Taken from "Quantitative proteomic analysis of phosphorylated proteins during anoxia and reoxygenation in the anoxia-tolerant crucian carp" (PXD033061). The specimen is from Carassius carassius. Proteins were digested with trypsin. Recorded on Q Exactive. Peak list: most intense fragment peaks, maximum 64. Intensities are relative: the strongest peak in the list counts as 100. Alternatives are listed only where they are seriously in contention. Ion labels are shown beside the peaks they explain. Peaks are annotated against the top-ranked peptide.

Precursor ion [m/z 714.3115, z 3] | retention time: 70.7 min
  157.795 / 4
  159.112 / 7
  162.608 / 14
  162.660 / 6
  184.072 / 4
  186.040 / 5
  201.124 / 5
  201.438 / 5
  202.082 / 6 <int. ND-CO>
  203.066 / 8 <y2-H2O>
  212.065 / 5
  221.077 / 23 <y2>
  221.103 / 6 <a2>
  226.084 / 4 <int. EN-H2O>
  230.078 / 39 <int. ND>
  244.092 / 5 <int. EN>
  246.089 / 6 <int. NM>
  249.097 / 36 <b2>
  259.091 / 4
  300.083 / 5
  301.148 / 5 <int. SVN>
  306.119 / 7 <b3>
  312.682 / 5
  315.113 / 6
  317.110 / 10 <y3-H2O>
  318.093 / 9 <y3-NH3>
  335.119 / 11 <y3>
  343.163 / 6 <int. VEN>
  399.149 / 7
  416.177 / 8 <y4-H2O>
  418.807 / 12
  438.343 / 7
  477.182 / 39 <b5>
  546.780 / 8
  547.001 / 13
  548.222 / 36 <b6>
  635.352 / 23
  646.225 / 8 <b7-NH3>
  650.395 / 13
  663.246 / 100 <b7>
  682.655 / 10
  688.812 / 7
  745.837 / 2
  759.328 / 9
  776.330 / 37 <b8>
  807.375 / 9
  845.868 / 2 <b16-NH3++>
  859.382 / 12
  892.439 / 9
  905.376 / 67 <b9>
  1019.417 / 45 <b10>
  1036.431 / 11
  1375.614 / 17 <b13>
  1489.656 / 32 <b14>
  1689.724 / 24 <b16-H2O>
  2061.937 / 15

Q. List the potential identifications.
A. (pyro)-QHGGNADLENKVENMSVNDS
Reliability: near certain, 99%
Runners-up: -

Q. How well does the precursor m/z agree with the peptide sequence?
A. The m/z calculates to 714.3115, so the error is 0.0 ppm.

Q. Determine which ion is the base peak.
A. m/z 663.246 is identified as b7, representing the first 7 residues (QHGGNAD), charge 1+.

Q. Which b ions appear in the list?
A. b2, b3, b5, b6, b7, b8, b9, b10, b13 and b14.

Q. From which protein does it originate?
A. Serine--tRNA ligase, cytoplasmic (LOC113041539, A0A6P6J6J2, Carassius auratus), residues 496 to 515.